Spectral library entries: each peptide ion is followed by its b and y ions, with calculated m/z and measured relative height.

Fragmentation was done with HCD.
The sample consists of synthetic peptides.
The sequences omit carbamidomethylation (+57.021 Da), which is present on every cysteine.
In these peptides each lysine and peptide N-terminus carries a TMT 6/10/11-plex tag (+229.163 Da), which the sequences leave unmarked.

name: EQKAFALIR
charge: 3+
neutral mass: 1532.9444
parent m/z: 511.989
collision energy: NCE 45
#m/z (Th)  Int.  ion
175.119  999  y1
531.821  869  b5^2
458.287  629  b4^2
567.340  490  b6^2
422.768  290  b3^2
690.430  290  y6
359.213  230  b1
487.271  150  b2
619.393  130  y5
472.324  110  y4
288.203  90  y2
401.287  60  y3
588.377  60  y8^2
623.882  50  b7^2
1062.635  50  b5
915.566  30  b4
1133.672  30  b6
524.347  20  y7^2
844.529  20  b3
$$$$

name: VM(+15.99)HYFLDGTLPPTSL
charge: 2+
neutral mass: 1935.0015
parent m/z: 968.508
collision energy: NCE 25
#m/z (Th)  Int.  ion
514.287  999  y5
1422.729  260  b10
655.326  50  b9^2
1309.645  50  b9
417.234  40  y4
711.868  40  b10^2
1151.576  40  b7
627.371  20  y6
760.394  20  b11^2
776.396  20  b4
923.465  20  b5
1036.549  20  b6
576.292  10  b7^2
604.802  10  b8^2
613.333  10  b3
$$$$

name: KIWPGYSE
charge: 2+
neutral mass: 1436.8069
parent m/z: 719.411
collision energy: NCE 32
#m/z (Th)  Int.  ion
602.368  999  b6^2
552.230  890  y5
520.836  756  b5^2
645.884  634  b7^2
886.591  621  b3
700.512  427  b2
587.428  341  b1
235.092  195  y2
738.309  195  y6
492.326  85  b4^2
1040.666  85  b5
398.156  61  y3
1203.729  49  b6
148.060  37  y1
455.177  12  y4
$$$$

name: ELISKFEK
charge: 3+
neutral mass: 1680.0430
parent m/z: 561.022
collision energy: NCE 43
#m/z (Th)  Int.  ion
359.213  999  b1
472.297  699  b2
376.276  490  y1
585.381  390  b3
652.387  330  y3
505.318  290  y2
548.842  220  y5^2
661.926  210  y7^2
653.395  180  b7^2
605.384  170  y6^2
672.413  150  b4
515.339  140  b5^2
588.873  50  b6^2
1096.677  40  y5
1009.645  20  y4
$$$$

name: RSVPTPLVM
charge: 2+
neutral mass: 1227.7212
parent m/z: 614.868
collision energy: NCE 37
#m/z (Th)  Int.  ion
490.808  999  b7^2
980.609  460  b7
434.266  350  b6^2
770.472  290  b5
540.342  260  b8^2
385.740  190  b5^2
249.127  140  y2
150.058  120  y1
572.372  110  b3
459.264  70  y4
335.216  40  b4^2
473.303  30  b2
386.271  20  b1
867.525  20  b6
1079.677  20  b8
$$$$

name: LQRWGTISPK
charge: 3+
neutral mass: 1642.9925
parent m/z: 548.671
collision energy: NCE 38
#m/z (Th)  Int.  ion
473.328  999  y2
560.361  699  y3
376.276  440  y1
314.211  280  b3^2
237.168  270  y2^2
586.343  180  b8^2
486.285  160  b6^2
673.445  160  y4
343.254  140  b1
542.827  120  b7^2
471.313  100  b2
831.514  100  y6
651.380  90  y9^2
1017.593  90  y7
1171.678  70  b8
280.684  60  y3^2
435.761  60  b5^2
587.351  50  y8^2
407.250  40  b4^2
774.492  40  y5
1084.646  40  b7
627.414  30  b3
634.869  30  b9^2
971.562  30  b6
813.493  20  b4
$$$$

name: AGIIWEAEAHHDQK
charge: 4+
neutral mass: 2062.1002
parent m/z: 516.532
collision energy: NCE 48
#m/z (Th)  Int.  ion
358.229  999  b2
471.313  729  b3
301.207  260  b1
504.334  220  y2
376.276  160  y1
584.397  160  b4
619.361  160  y3
378.714  150  y4^2
756.420  100  y4
447.243  40  y5^2
482.762  10  y6^2
770.476  10  b5
$$$$